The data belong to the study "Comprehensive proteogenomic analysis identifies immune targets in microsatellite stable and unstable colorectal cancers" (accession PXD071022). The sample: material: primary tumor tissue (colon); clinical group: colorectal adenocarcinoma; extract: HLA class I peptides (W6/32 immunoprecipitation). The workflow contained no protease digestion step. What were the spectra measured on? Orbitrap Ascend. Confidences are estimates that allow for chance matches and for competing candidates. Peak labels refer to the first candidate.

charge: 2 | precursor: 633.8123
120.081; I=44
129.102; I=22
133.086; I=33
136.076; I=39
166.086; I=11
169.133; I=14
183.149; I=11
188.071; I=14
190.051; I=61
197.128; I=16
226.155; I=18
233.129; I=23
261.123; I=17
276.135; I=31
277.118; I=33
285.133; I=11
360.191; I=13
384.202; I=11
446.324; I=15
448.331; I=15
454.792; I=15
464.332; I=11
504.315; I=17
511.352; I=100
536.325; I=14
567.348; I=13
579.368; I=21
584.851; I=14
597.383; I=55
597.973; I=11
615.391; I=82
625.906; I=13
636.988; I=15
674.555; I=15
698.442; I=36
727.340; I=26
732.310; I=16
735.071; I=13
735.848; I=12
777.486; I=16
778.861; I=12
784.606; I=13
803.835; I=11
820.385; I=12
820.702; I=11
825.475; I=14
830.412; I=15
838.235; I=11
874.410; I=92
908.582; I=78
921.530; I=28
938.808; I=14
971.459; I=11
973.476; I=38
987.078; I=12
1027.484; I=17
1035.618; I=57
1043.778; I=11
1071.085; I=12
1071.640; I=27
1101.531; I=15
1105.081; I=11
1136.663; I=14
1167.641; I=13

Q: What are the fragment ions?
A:
120.081  F immonium
166.086  y1
276.135  y2-H2O
277.118  y2-NH3
285.133  b2
384.202  b3
727.340  b6
874.410  b7
973.476  b8
1101.531  b9

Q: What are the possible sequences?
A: FHVIDDFVQF
Conf.: very high
Also possible: none found
Likely interfering peptide: VPYPLPKIDLI/2 at m/z 634.39, with b2 197.128, b3 360.191, y6 698.442, y8 908.582, y9 1071.640, b10 1136.663